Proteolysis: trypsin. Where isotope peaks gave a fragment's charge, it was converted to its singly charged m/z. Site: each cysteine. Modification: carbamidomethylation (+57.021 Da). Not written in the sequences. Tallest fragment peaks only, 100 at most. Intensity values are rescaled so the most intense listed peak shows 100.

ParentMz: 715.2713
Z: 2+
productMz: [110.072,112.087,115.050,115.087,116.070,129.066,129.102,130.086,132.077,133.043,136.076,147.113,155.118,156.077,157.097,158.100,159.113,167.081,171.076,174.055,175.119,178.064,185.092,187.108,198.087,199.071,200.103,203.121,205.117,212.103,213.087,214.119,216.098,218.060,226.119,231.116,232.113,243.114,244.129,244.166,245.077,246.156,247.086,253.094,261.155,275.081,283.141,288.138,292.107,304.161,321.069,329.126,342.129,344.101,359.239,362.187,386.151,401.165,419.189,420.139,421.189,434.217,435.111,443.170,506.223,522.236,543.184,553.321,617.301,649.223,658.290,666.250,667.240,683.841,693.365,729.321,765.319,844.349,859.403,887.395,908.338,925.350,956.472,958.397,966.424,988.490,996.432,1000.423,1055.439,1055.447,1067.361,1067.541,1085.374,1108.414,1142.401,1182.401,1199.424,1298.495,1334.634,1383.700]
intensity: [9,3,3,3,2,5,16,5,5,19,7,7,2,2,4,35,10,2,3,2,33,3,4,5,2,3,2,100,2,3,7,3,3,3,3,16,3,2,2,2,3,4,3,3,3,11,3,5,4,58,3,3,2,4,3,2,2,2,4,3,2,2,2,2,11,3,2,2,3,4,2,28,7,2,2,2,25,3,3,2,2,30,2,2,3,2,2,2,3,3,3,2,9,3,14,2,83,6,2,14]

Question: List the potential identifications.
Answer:
1) MVGGCCVCSDER (confident, 99%)

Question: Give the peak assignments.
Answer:
* 112.087 = imm. R-NH3
* 115.050 = GG internal
* 129.102 = VG-CO internal
* 133.043 = imm. C(cam)
* 157.097 = VG internal
* 175.119 = y1
* 203.121 = a2
* 214.119 = VGG internal
* 218.060 = GC internal
* 231.116 = b2
* 245.077 = DE internal
* 275.081 = GGC internal
* 288.138 = b3
* 304.161 = y2
* 321.069 = CC internal
* 419.189 = y3
* 420.139 = CCV internal
* 435.111 = GGCC internal
* 506.223 = y4
* 649.223 = y5-NH3
* 666.250 = y5
* 765.319 = y6
* 925.350 = y7
* 1067.361 = y8-H2O
* 1085.374 = y8
* 1142.401 = y9
* 1182.401 = y10-NH3
* 1199.424 = y10
* 1298.495 = y11

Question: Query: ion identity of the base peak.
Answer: The m/z 203.121 peak is a2, meaning the first 2 residues (MV), charge 1+, minus CO.

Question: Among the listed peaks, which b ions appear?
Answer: b2 and b3.

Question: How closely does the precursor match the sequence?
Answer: The calculated m/z is 715.2700, so the error is +1.8 ppm.